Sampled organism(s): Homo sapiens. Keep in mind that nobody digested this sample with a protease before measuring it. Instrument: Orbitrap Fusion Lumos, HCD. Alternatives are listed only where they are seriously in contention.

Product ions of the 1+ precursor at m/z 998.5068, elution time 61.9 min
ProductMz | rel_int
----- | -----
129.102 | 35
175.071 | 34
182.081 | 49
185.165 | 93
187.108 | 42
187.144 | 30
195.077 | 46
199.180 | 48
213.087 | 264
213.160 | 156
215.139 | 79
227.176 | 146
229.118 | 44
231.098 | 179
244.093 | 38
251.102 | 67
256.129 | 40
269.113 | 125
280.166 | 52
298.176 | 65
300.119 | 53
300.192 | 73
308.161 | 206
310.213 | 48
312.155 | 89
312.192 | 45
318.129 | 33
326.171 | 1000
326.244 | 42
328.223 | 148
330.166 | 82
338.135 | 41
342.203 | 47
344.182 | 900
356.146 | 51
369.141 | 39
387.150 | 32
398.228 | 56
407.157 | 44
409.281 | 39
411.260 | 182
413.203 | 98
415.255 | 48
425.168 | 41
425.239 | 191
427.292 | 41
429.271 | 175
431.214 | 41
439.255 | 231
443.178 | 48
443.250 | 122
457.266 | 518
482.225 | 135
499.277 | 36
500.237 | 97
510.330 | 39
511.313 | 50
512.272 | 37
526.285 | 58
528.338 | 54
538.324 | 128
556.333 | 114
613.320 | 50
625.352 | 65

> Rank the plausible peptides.
ETILVSSSY, probability 0.99

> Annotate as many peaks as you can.
182.081 is y1, 269.113 is y2, 356.146 is y3, 443.178 is y4, 231.098 is b2, 344.182 is b3, 457.266 is b4, 556.333 is b5, 251.102 is y2-H2O, 338.135 is y3-H2O, 425.168 is y4-H2O, 439.255 is b4-H2O, 538.324 is b5-H2O, 625.352 is b6-H2O, 429.271 is a4, 528.338 is a5, 300.192 is internal LVS, 310.213 is internal TIL-H2O, 326.244 is internal ILV, 328.223 is internal TIL, 427.292 is internal TILV

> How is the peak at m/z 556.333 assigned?
For m/z 556.333, the assignment is b5: the first 5 residues (ETILV), charge 1+.

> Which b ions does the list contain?
b2, b3, b4 and b5.

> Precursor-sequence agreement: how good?
m/z (calc) = 998.5041; error = +2.7 ppm.